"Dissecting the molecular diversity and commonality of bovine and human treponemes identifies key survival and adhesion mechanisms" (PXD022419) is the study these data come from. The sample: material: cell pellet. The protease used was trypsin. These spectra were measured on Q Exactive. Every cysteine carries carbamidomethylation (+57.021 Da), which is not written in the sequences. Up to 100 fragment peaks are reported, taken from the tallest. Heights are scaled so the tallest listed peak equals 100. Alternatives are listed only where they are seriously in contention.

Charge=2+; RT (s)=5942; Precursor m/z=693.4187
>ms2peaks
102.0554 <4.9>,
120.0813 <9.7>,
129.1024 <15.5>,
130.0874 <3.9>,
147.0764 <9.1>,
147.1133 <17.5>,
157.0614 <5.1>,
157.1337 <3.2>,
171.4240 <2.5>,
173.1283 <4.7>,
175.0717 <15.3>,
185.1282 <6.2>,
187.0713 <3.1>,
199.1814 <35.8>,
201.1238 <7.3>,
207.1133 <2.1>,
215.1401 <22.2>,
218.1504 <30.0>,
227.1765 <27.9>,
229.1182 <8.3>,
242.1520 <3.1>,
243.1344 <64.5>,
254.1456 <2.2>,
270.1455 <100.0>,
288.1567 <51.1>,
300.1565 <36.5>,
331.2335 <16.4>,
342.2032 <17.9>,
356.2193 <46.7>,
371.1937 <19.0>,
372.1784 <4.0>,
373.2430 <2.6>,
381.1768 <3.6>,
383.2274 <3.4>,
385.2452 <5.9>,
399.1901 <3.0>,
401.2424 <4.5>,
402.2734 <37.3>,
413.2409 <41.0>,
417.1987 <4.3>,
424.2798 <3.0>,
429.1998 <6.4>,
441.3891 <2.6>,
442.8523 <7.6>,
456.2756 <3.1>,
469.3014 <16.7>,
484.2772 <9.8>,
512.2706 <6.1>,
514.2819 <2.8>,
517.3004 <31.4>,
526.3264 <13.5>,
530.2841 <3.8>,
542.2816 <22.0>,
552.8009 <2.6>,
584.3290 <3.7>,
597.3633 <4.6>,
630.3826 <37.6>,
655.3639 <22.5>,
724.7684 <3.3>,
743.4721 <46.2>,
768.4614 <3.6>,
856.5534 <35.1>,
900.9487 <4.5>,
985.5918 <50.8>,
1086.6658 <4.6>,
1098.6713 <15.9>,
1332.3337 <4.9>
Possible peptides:
- SSIIEILIDALAK | 99%
Modifications: none
Molecular formula: C63H112N14O20
Bond coverage: 11 of 12
Protein match: Uncharacterized protein (FUT82_12540, A0AAE6IVK4)
Fragment matches:
- 147.1133: y1
- 218.1504: y2
- 331.2335: y3
- 402.2734: y4
- 517.3004: y5
- 630.3826: y6
- 743.4721: y7
- 856.5534: y8
- 985.5918: y9
- 1098.6713: y10
- 175.0717: b2
- 288.1567: b3
- 401.2424: b4
- 530.2841: b5
- 129.1024: y1-H2O
- 130.0874: y1-NH3
- 201.1238: y2-NH3
- 385.2452: y4-NH3
- 157.0614: b2-H2O
- 270.1455: b3-H2O
- 383.2274: b4-H2O
- 512.2706: b5-H2O
- 147.0764: a2
- 373.2430: a4
- 157.1337: int(AL-CO)
- 185.1282: int(AL)
- 187.0713: int(DA)
- 199.1814: int(II-CO)
- 215.1401: int(IE-CO)
- 227.1765: int(II)
- 229.1182: int(ID)
- 243.1344: int(IE)
- 300.1565: int(IDA)
- 342.2032: int(LID)
- 356.2193: int(IIE)
- 371.1937: int(DALA)
- 413.2409: int(LIDA)
- 469.3014: int(IIEI)
- 102.0554: imm E